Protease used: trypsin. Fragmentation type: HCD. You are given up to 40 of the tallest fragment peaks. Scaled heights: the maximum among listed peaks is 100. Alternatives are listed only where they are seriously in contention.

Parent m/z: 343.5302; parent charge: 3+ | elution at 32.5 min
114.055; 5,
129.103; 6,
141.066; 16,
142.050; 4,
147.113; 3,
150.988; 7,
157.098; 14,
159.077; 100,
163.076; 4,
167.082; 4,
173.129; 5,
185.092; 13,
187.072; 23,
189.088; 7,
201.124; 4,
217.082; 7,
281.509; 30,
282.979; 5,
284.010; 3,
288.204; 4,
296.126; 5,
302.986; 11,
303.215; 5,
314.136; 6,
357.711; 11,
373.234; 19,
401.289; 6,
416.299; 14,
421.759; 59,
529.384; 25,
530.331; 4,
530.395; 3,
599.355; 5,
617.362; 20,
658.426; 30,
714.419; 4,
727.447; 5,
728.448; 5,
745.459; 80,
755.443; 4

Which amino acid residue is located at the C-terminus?
Lysine (K).

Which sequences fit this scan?
DAPSELLRK, probability 0.99

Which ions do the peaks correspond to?
129.103,y_1-H2O
147.113,y_1
157.098,int(PS-CO)
159.077,a_2
167.082,int(PS-H2O)
185.092,int(PS)
187.072,b_2
189.088,int(SE-CO)
217.082,int(SE)
281.509,y_7+++
296.126,int(PSE-H2O)
303.215,y_2
314.136,int(PSE)
373.234,y_6++
416.299,y_3
421.759,y_7++
529.384,y_4
658.426,y_5
727.447,y_6-H2O
745.459,y_6